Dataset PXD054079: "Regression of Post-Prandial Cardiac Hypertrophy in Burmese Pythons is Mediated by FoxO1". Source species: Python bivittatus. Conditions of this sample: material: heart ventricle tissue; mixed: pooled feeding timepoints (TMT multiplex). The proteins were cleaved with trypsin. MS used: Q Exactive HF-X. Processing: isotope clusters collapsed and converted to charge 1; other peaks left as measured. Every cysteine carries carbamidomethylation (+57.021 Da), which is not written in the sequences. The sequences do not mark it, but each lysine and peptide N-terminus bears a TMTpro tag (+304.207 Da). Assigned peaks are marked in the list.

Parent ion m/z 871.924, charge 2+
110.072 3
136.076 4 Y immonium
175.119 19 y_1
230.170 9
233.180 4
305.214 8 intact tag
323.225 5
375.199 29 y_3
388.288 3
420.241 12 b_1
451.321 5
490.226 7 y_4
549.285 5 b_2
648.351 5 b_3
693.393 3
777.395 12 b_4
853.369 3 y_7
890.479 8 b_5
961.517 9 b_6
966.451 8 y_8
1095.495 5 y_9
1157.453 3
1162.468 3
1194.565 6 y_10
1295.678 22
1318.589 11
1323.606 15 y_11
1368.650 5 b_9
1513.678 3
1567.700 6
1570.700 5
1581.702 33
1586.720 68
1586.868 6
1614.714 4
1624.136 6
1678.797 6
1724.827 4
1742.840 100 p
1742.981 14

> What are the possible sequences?
DQ[Deamidated]VELAYEDAER 0.99

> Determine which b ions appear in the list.
b1, b2, b3, b4, b5, b6 and b9.

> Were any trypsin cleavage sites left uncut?
Missed cleavages: none.